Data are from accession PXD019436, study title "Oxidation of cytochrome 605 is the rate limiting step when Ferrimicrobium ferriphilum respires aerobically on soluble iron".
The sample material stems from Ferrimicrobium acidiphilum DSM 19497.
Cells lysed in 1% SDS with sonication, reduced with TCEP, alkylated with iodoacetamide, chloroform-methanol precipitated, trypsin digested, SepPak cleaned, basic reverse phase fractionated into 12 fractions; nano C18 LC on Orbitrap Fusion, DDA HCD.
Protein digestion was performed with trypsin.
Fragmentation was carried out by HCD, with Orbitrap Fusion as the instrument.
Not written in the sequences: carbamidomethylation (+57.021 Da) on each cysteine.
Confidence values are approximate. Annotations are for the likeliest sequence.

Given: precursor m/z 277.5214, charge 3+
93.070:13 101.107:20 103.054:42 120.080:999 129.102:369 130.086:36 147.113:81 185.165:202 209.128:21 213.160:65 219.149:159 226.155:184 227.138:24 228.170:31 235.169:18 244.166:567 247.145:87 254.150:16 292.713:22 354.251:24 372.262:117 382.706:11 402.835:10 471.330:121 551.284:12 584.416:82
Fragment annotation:
147.11,y1
244.17,y2
372.26,y3
471.33,y4
584.42,y5
292.71,y5^2
247.15,b2
129.10,y1-H2O
130.09,y1-NH3
226.16,y2-H2O
227.14,y2-NH3
354.25,y3-H2O
219.15,a2
185.17,internal VL-CO
213.16,internal VL
228.17,internal VK
101.11,immonium K
120.08,immonium F
Candidate peptides:
1. FVLVKPK [very high, 99%]
Modified residues: none
Molecular formula: C42H71N9O8
Precursor mass error: -0.2 ppm
Explained intensity: 96%
Backbone bonds with an ion: 5 of 6
Observed mass: 829.542 Da
Stretches of unproven order: F1-V2